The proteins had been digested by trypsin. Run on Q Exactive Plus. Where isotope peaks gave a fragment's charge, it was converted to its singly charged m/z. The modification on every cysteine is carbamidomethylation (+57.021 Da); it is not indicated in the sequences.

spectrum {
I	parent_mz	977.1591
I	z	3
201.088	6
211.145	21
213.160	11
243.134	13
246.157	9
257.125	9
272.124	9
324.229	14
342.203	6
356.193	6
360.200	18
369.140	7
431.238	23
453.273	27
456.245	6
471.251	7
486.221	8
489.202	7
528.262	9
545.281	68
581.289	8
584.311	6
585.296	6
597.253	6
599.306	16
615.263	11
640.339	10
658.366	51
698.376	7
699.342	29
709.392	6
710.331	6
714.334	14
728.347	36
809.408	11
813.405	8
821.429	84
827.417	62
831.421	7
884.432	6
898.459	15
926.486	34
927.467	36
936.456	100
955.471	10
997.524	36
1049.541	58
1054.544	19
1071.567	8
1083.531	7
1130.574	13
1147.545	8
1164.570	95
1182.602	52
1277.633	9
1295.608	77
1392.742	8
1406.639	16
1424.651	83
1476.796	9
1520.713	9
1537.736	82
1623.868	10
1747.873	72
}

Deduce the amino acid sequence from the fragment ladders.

Precursor neutral mass is 2928.455 Da (m/z 977.1591, charge state 3+).

y-ion series, C-terminus onward, starting at 19.018 (water plus a proton):
y2 246.157: +227.139 = a gap, perhaps A + R, or L/I + N, or Q + V
y3 360.200: +114.043 = N
y4 431.238: +71.038 = A
y5 545.281: +114.043 = N
y6 658.366: +113.085 = L/I
y7 821.429: +163.063 = Y
y8 936.456: +115.027 = D
y9 1049.541: +113.085 = L/I
y10 1164.570: +115.029 = D
y11 1295.608: +131.038 = M
y12 1424.651: +129.043 = E
y13 1537.736: +113.085 = L/I
y15 1747.873: +210.137 = a gap, perhaps L/I + P
Intact peptide (MH+) less the final y ion: 1181.59 = a gap (residues unknown)

The b series goes from the N-terminus, and its starting value is a proton (1.007):
b2 213.160: +212.153 = a gap, perhaps L/I + V
b3 342.203: +129.043 = E
b4 471.251: +129.048 = E
b ion 599.306: +128.055 = a gap, perhaps Q, or A + G
b ion 728.347: +129.041 = E
b ion 827.417: +99.070 = V
b ion 926.486: +99.069 = V
b ion 997.524: +71.038 = A
b ion 1054.544: +57.020 = G
b ion 1182.602: +128.058 = Q
b ion 1392.742: +210.140 = a gap, perhaps L/I + P

So far the sequence reads (212.153 Da)EE(128.055 Da)EVVAGQ(210.140 Da)LEMDLDYLNAN(227.139 Da), with masses in place of the unread parts. Mass does not tell L from I, so L stands for either.

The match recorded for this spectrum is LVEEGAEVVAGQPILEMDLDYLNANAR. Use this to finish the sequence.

The gap of 212.153 is LV, calculated 212.152.
The gap of 128.055 is GA, calculated 128.059.
The gap of 210.140 is PI, calculated 210.137.
The gap of 227.139 is AR, calculated 227.138.
Total: 2928.454 Da calculated, 2928.455 Da from the precursor.

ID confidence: 0.99
Ion assignments:
ion	m/z
y2+	246.157
y3+	360.200
y4+	431.238
y5+	545.281
y6+	658.366
y7+	821.429
y8+	936.456
y9+	1049.541
y10+	1164.570
y11+	1295.608
y12+	1424.651
y13+	1537.736
y15+	1747.873
b2+	213.160
b3+	342.203
b4+	471.251
b6+	599.306
b7+	728.347
b8+	827.417
b9+	926.486
b10+	997.524
b11+	1054.544
b12+	1182.602
b14+	1392.742
y10-NH3+	1147.545
y12-H2O+	1406.639
y13-NH3+	1520.713
b6-H2O+	581.289
b7-H2O+	710.331
b8-H2O+	809.408
int(AE)	201.088
int(PI)	211.145
int(LE)	243.134
int(AGQ)	257.125
int(PIL)	324.229
int(VAGQ)	356.193
int(PILE)	453.273
int(LEMD)	489.202
int(PILEM)	584.311
int(PILEMD)	699.342